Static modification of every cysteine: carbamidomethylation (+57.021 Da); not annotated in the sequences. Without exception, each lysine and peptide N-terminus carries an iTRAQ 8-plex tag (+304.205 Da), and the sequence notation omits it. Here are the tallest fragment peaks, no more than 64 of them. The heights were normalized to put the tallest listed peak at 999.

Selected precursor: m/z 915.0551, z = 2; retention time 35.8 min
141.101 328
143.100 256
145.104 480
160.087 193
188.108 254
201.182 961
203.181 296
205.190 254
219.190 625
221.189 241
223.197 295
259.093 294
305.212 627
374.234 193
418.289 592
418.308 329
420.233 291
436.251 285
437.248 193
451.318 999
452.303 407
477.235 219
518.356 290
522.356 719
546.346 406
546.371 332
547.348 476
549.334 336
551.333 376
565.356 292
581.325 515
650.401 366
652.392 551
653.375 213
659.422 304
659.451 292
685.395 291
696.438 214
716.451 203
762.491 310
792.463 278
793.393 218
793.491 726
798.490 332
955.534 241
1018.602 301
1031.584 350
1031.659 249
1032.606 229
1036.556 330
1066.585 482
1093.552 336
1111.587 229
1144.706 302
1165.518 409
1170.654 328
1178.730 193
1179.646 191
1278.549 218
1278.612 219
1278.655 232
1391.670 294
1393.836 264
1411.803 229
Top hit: LQLGSIDLYAK
Chance of being right: 99%
Other candidates: none found
PTMs: only the fixed ones
Molecular formula: C70[13C]14H141N19[15N]2O23
Matched intensity: 25%
Cleavages seen: 8 of 10
Ions assigned: 305.212 is intact tag; 418.289 is b1; 451.318 is y1; 518.356 is a2; 522.356 is y2; 546.346 is b2; 659.451 is b3; 716.451 is b4; 798.490 is y4; 1031.584 is b7; 1144.706 is b8; 1170.654 is y8; 1411.803 is y10

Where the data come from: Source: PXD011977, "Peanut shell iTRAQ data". The sample was obtained from Arachis hypogaea. Sample details: run type: fraction series; material: shell; extract: high-pH reversed-phase peptide fraction; itraq channels: mixed treatment conditions. Proteolysis was carried out with trypsin. Spectra were acquired on TripleTOF 5600.